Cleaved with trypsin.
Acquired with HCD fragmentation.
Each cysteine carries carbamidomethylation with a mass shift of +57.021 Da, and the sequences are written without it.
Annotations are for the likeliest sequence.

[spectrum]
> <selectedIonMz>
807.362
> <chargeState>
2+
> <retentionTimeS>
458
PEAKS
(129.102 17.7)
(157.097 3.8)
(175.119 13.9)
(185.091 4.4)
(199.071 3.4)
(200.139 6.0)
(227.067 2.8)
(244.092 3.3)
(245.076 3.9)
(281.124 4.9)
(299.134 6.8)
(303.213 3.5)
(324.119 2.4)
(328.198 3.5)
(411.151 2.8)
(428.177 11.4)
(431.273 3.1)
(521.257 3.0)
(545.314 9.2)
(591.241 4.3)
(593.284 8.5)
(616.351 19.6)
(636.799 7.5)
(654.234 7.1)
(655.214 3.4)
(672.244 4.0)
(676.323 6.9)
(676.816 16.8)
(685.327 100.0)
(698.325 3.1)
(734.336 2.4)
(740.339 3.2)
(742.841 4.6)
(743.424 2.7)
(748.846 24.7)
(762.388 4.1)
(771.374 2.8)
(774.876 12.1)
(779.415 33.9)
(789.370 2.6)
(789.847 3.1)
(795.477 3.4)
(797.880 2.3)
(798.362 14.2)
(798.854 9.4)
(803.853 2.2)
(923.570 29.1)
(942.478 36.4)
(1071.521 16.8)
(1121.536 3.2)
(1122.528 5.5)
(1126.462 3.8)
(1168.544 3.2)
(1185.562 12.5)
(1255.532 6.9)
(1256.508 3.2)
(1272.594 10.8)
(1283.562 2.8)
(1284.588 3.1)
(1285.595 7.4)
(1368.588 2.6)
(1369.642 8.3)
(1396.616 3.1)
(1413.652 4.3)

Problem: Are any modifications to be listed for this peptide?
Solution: Negative.

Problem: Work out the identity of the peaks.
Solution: 175.119 = y1 | 303.213 = y2 | 431.273 = y3 | 545.314 = y4 | 616.351 = y5 | 779.415 = y6 | 942.478 = y7 | 1071.521 = y8 | 1185.562 = y9 | 593.284 = y9^2 | 1272.594 = y10 | 636.799 = y10^2 | 1369.642 = y11 | 685.327 = y11^2 | 742.841 = y12^2 | 245.076 = b2 | 672.244 = b6 | 762.388 = y6-NH3 | 1168.544 = y9-NH3 | 676.323 = y11-H2O^2 | 676.816 = y11-NH3^2 | 227.067 = b2-H2O | 324.119 = b3-H2O | 411.151 = b4-H2O | 654.234 = b6-H2O | 655.214 = b6-NH3 | 798.362 = parent-H2O^2 | 798.854 = parent-NH3^2 | 157.097 = internal PS-CO | 185.091 = internal PS | 244.092 = internal NE | 281.124 = internal PSN-H2O | 299.134 = internal PSN | 428.177 = internal PSNE | 591.241 = internal PSNEY

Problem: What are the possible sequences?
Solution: EDPSNEYYANQKR, confident
Another precursor seems to contribute: AKQYTEEQLGTSEK, 2+, precursor 806.40. Ions: 200.139 = b2 | 328.198 = b3 | 521.257 = y5 | 1121.536 = y10 | 1284.588 = y11